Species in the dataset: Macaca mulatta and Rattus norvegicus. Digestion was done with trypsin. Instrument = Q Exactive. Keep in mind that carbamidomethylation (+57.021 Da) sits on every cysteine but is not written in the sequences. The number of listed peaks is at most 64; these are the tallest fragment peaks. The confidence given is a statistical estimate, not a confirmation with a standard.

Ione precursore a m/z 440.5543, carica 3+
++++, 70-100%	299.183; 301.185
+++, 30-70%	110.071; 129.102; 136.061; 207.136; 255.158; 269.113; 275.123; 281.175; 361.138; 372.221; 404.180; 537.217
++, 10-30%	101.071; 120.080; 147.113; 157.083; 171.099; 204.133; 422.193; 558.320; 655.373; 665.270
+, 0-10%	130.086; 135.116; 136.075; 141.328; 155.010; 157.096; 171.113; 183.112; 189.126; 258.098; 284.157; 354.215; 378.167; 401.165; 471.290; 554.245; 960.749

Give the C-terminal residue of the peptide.
K, lysine.

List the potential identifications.
HHFDQPSVAPGK, 99%

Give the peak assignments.
147.113,y1
204.133,y2
301.185,y3
372.221,y4
471.290,y5
558.320,y6
655.373,y7
275.123,b2
422.193,b3
537.217,b4
269.113,b4++
665.270,b5
129.102,y1-H2O
130.086,y1-NH3
284.157,y3-NH3
404.180,b3-H2O
171.113,int VA
101.071,immonium Q
110.071,immonium H
120.080,immonium F

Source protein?
Cilia- and flagella-associated protein 97 (CFAP97, A0A1D5R5N7, Macaca mulatta), residues 478 to 489; the same sequence is also encoded elsewhere (other genes: 1).

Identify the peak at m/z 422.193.
Assignment for m/z 422.193: b3, i.e. the first 3 residues (HHF), charge 1+.

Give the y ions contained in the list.
y1, y2, y3, y4, y5, y6 and y7.